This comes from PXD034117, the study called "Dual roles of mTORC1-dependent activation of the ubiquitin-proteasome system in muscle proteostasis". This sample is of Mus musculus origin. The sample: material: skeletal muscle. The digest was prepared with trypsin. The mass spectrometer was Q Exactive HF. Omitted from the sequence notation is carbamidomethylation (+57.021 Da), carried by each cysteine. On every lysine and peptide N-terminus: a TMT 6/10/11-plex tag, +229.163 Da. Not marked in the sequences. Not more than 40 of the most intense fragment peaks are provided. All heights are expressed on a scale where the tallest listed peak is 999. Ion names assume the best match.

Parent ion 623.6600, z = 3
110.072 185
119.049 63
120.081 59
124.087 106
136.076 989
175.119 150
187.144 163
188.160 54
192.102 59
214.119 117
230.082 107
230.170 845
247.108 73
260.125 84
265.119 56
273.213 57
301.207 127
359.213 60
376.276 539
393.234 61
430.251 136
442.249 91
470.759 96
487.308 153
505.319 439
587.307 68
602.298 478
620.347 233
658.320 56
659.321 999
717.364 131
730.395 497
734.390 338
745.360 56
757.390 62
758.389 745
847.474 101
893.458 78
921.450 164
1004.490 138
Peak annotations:
ion	m/z
y1	376.276
y2	505.319
y3	620.347
y4	734.390
y5	847.474
b1	301.207
b2	430.251
b4	602.298
b5	659.321
b6	758.389
b7	921.450
y2-H2O	487.308
y4-NH3	717.364
b8-H2O	1004.490
a1	273.213
a6	730.395
a7	893.458
int YT-H2O	247.108
int YT	265.119
imm Y	136.076
tag ion	230.170
Ranked matches: {"AEGDGVYTLNDEK": "99%"}
PTMs: only the fixed ones
Chemical formula: C75[13C]8H131N17[15N]2O29
Bond coverage: 11 of 12
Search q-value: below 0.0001